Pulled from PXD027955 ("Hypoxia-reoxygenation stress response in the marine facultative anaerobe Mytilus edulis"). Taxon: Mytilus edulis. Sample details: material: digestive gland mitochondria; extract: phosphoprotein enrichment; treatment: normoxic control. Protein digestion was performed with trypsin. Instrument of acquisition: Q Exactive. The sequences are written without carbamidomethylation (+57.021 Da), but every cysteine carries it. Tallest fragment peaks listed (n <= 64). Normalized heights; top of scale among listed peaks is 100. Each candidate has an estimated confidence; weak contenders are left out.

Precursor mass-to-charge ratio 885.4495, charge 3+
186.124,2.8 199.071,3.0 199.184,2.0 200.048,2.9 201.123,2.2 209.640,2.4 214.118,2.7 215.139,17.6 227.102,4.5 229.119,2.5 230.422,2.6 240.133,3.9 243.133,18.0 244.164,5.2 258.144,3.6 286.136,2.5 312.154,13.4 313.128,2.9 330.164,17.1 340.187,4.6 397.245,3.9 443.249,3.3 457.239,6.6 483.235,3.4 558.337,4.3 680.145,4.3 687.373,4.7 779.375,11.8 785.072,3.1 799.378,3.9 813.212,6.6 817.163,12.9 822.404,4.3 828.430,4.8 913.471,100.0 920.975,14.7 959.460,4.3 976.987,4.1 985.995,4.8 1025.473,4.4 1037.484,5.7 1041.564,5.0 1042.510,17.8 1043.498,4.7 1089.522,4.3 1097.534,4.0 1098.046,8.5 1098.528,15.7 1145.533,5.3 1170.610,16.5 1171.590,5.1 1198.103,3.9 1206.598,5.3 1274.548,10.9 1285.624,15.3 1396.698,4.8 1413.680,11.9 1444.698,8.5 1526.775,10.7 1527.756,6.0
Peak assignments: 201.123 -> internal SL; 215.139 -> a2; 227.102 -> internal PE; 240.133 -> internal EK-18; 243.133 -> b2; 258.144 -> internal EK; 312.154 -> b3-18; 330.164 -> b3; 443.249 -> b4; 457.239 -> y8(2+); 558.337 -> y5; 687.373 -> y6; 913.471 -> y8; 920.975 -> y16(2+); 1041.564 -> y9; 1042.510 -> y18(2+); 1097.534 -> y19-18(2+); 1170.610 -> y10; 1206.598 -> y21(2+); 1285.624 -> y11; 1413.680 -> y12; 1526.775 -> y13
Best hit: LESLQNEADKLQDEKPEEAQAIR
Estimated confidence: 0.99
Formula: C111H184N32O43 | Calculated mass: 2653.3195 Da | Error: +2.7 ppm | Share of listed intensity explained: 60% | Bonds covered: 13 of 22 | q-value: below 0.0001 | Species: Mytilus edulis | Precursor neutral mass: 2653.327 Da